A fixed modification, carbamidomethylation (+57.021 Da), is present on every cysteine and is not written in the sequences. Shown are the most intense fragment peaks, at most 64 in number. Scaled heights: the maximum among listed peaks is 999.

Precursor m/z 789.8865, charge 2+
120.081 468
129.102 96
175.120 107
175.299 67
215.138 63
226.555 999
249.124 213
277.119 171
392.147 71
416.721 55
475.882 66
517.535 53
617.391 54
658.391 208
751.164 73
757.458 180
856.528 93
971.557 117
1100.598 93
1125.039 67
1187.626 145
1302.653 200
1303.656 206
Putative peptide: FEDSEDVVLQLER
ID confidence: 99%
Modifications: none | Molecular formula: C68H107N17O26 | Theoretical neutral mass: 1577.7573 Da | Mass error: +0.7 ppm | Intensity explained: 59% | Backbone bonds with an ion: 8 of 12 | Source protein: Nonmuscle myosin heavy chain b (DAEQUDRAFT_732373, A0A165LNU6) | Measured neutral mass: 1577.758 Da
Matched peaks:
120.081	imm F
175.120	y1
249.124	a2
277.119	b2
392.147	b3
658.391	y5
757.458	y6
856.528	y7
971.557	y8
1100.598	y9
1187.626	y10
1302.653	y11
1303.656	y11 isotope

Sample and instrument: The analysed material came from Fomitopsis pinicola. Proteins run briefly into SDS-PAGE, excised as a single band, trypsin digested; peptides analysed by LC-MS/MS on an Orbitrap (Q-Exactive HF / Exploris 480). Digestion enzyme: trypsin. Spectra from Orbitrap Exploris 480.